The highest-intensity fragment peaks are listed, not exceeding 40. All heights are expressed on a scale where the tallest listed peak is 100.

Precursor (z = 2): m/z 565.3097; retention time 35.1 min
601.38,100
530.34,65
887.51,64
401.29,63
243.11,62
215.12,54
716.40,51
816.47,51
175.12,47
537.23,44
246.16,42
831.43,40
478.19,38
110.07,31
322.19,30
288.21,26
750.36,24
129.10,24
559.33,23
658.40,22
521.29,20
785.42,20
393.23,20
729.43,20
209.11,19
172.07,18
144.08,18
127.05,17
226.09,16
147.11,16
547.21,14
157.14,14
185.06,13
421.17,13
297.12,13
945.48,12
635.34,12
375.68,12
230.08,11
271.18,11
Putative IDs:
1. [+57.0215]-NAASAVVVDAR, probability 0.70
Observed mass: 1128.605 Da
Peaks accounted for:
144.08  a1
172.07  b1
175.12  y1
215.12  a2
226.09  b2-NH3
243.11  b2
246.16  y2
297.12  b3-NH3
559.33  y5
658.40  y6
729.43  y7
816.47  y8
887.51  y9

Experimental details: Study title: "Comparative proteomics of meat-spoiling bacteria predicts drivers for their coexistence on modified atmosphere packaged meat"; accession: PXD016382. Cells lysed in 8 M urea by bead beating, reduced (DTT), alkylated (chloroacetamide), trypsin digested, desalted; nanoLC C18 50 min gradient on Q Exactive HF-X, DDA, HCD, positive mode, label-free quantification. Conditions of this sample: material: bacterial cells; medium: meat simulation medium; time: exponential growth phase. Peptides were produced with trypsin as the protease. Note that the data were acquired on Q Exactive HF-X with HCD fragmentation.